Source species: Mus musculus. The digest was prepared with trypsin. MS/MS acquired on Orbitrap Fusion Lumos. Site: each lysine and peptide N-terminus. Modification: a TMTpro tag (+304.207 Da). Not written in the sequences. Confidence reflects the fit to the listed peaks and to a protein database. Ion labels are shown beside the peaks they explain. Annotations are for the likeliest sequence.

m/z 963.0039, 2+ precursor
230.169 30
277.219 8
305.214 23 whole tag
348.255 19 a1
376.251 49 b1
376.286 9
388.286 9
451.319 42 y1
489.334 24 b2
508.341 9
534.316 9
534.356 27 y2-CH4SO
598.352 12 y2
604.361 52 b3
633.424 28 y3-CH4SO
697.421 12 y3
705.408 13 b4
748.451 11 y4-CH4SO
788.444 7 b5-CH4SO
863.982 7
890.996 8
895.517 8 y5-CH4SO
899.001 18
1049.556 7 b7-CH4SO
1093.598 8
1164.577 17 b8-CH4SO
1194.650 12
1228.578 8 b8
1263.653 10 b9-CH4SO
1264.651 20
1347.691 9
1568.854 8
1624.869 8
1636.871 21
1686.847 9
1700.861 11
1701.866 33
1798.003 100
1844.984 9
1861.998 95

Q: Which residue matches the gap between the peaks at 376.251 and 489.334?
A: The gap comes to 113.083. The residue that fits is leucine or isoleucine (L/I), residue mass 113.084.

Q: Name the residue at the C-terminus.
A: Lysine, i.e. K.

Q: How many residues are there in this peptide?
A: Residue count: 11.

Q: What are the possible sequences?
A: ALDTM[Oxidation]NFDVM[Oxidation]K (99%)

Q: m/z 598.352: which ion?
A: mz=598.352; ion=y2; description=the last 2 residues (MK), charge 1+

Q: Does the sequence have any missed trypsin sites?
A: No site was missed.

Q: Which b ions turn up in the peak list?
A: b1, b2, b3, b4 and b8.

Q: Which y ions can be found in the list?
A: y1, y2 and y3.